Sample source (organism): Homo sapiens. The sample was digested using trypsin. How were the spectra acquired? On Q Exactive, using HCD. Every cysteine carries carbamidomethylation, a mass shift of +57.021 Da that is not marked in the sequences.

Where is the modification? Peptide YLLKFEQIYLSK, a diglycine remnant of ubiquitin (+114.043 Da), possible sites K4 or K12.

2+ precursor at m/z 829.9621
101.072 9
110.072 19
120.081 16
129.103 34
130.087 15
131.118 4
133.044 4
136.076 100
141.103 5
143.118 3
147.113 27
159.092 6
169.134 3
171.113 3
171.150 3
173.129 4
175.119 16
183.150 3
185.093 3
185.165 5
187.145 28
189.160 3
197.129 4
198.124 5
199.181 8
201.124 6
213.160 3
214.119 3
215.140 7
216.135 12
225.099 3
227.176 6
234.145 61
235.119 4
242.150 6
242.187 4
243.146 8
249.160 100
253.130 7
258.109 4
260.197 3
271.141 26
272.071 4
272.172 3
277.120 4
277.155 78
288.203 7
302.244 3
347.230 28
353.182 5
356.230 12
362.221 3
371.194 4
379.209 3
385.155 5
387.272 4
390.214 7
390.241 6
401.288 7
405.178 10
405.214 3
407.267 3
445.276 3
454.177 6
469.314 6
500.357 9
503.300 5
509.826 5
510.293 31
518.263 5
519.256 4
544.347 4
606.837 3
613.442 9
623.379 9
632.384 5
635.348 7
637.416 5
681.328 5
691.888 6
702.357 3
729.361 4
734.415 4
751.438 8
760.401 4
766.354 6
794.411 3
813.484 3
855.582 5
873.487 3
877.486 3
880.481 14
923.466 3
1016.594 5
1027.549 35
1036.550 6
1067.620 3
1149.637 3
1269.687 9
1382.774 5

Site: K4. Peptide: YLLK[GG]FEQIYLSK. K4 accounts for y2 at 234.145, y4 at 510.293 and y8 at 1027.549, which K12 cannot do.

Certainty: 0.99
Peaks accounted for:
* 101.072 = immonium Q
* 120.081 = immonium F
* 129.103 = y1-18
* 130.087 = y1-17
* 136.076 = immonium Y
* 147.113 = y1
* 173.129 = internal-LS-28
* 199.181 = internal-LL-28
* 201.124 = internal-LS
* 216.135 = y2-18
* 227.176 = internal-LL
* 234.145 = y2
* 242.150 = internal-QI
* 249.160 = a2
* 258.109 = internal-EQ
* 277.120 = internal-FE
* 277.155 = b2
* 347.230 = y3
* 353.182 = internal-EQI-18
* 356.230 = internal-LK[GG]
* 362.221 = internal-K[GG]F-28
* 371.194 = internal-EQI
* 390.214 = internal-K[GG]F
* 390.241 = b3
* 405.178 = internal-FEQ
* 405.214 = internal-QIY
* 469.314 = internal-LLK[GG]
* 503.300 = internal-LK[GG]F
* 510.293 = y4
* 518.263 = internal-FEQI
* 519.256 = internal-K[GG]FE
* 623.379 = y5
* 632.384 = b4
* 635.348 = y9^2
* 691.888 = y10^2
* 734.415 = y6-17
* 751.438 = y6
* 880.481 = y7
* 1027.549 = y8
* 1036.550 = b7
* 1149.637 = b8
* 1269.687 = y9
* 1382.774 = y10